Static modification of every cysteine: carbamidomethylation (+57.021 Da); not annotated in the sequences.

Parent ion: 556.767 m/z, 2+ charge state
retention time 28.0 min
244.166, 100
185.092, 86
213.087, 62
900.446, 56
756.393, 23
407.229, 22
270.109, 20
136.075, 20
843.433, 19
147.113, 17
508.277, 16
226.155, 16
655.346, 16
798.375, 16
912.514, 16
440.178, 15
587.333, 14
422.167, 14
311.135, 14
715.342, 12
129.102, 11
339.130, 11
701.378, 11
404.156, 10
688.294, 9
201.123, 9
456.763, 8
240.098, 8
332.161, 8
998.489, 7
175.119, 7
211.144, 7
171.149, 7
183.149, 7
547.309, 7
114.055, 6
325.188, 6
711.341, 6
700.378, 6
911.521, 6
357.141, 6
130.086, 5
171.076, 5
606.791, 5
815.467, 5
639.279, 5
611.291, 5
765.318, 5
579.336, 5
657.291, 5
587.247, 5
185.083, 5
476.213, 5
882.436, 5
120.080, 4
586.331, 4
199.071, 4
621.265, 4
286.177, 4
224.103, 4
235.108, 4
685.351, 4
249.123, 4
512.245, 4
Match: [+26.0157]-ADGSTFTYPK (prob. 85%)
Theoretical neutral mass: 1111.5186 Da
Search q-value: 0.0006
Protein: Hypothetical lipoprotein (Fjoh_5006, A5F9W8)
Neutral mass: 1111.519 Da
Fragment matches:
244.166, 100 <y2>
185.092, 86 <a2>
213.087, 62 <b2>
900.446, 56 <y8>
756.393, 23 <y6>
407.229, 22 <y3>
270.109, 20 <b3>
136.075, 20 <immonium Y>
843.433, 19 <y7>
147.113, 17 <y1>
508.277, 16 <y4>
226.155, 16 <y2-18>
655.346, 16 <y5>
798.375, 16 <none>
912.514, 16 <none>
440.178, 15 <b5-18>
587.333, 14 <none>
422.167, 14 <none>
311.135, 14 <none>
715.342, 12 <none>
129.102, 11 <y1-18>
339.130, 11 <b4-18>
701.378, 11 <none>
404.156, 10 <none>
688.294, 9 <b7-18>
201.123, 9 <none>
456.763, 8 <none>
240.098, 8 <none>
332.161, 8 <none>
998.489, 7 <none>
175.119, 7 <none>
211.144, 7 <none>
171.149, 7 <none>
183.149, 7 <none>
547.309, 7 <none>
114.055, 6 <none>
325.188, 6 <none>
711.341, 6 <none>
700.378, 6 <none>
911.521, 6 <none>
357.141, 6 <b4>
130.086, 5 <y1-17>
171.076, 5 <none>
606.791, 5 <none>
815.467, 5 <none>
639.279, 5 <none>
611.291, 5 <none>
765.318, 5 <none>
579.336, 5 <none>
657.291, 5 <none>
587.247, 5 <b6-18>
185.083, 5 <none>
476.213, 5 <none>
882.436, 5 <y8-18>
120.080, 4 <immonium F>
586.331, 4 <none>
199.071, 4 <none>
621.265, 4 <none>
286.177, 4 <none>
224.103, 4 <none>
235.108, 4 <none>
685.351, 4 <none>
249.123, 4 <internal TF>
512.245, 4 <none>

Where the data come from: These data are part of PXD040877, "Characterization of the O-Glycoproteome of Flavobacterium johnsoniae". The origin of the sample is Flavobacterium johnsoniae UW101. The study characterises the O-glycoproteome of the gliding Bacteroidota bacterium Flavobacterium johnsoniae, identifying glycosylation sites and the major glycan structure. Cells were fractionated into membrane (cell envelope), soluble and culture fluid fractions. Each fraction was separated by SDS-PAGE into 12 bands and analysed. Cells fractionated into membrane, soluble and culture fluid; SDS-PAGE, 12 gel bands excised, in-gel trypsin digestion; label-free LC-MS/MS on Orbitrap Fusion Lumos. The sample: strain: UW101; extract: SDS-PAGE gel bands, trypsin digest. For digestion, trypsin was used. MS instrument: Orbitrap Fusion Lumos.